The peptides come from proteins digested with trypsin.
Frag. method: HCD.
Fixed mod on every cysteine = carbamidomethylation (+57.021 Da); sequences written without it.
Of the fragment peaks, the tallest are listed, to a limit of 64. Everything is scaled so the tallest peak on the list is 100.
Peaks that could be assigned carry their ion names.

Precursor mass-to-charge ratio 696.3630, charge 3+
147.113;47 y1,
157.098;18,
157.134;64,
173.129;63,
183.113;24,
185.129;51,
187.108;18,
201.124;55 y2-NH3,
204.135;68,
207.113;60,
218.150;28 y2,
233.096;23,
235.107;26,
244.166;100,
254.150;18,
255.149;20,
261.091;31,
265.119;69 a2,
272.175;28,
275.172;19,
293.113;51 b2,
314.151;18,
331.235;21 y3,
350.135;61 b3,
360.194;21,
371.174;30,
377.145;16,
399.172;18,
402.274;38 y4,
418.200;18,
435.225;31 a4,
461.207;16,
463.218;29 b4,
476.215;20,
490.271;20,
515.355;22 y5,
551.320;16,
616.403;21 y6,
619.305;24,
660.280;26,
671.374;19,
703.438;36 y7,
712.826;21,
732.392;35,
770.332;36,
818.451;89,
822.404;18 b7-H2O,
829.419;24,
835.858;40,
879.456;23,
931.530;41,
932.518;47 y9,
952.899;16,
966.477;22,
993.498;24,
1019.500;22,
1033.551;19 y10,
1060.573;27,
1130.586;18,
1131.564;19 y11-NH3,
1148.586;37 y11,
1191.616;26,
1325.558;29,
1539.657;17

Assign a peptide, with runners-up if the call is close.
YEGILYTVDTNDSTIALAK
Probability: 90%
Other possibilities: n/a

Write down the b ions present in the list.
b2, b3 and b4.

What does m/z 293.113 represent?
Peak at m/z 293.113, assigned b2: the first 2 residues (YE), charge 1+.

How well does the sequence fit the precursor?
Error in ppm: +9.6 (calculated m/z 696.3563).